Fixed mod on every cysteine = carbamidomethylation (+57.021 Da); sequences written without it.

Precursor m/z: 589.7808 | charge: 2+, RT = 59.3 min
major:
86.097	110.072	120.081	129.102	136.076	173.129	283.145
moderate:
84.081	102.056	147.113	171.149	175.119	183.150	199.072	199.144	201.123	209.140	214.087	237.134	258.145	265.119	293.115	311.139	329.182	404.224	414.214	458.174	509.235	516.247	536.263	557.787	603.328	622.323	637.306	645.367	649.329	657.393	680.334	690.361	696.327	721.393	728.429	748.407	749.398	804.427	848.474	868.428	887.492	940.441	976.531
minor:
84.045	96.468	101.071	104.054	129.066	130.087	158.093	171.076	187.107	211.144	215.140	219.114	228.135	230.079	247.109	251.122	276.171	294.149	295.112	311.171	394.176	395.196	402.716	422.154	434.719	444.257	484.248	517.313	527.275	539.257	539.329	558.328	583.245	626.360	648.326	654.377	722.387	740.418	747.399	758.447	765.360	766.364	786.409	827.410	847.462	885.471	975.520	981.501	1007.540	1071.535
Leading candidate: FYM(ox)VLNTM(ox)K - fairly high, 90%
PTMs: oxidation on M3 and oxidation on M8
Formula: C53H83N11O15S2
Precursor mass error: -3.5 ppm
From protein: Vab-10 (WBGene00097822, A0A2A6BT21)
Protein positions: 1503-1511
Annotated peaks: immonium K-17 84.081, immonium L/I 86.097, immonium M 104.054, immonium F 120.081, y1-18 129.102, y1-17 130.087, immonium Y 136.076, y1 147.113, a2 283.145, y2 294.149, b2 311.139, LNT-18 internal 311.171, LNT internal 329.182, b3-64 394.176, y3 395.196, y7-64^2 402.716, y7^2 434.719, b3 458.174, y8-64^2 484.248, y4 509.235, y8^2 516.247, precursor-64^2 557.787, y5-64 558.328, y5 622.323, y6-64 657.393, y6 721.393, b6-18 766.364, y7-64 804.427, y7 868.428

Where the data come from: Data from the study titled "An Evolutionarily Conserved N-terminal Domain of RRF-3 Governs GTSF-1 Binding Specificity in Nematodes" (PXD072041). Organisms in this study: Caenorhabditis briggsae and Pristionchus pacificus. The sample: material: whole animals (gravid adults); genotype: wild type; treatment: IgG control (rabbit IgG); time: adult; extract: immunoprecipitation. Cleaved with trypsin. How were the spectra acquired? On Q Exactive Plus, using HCD.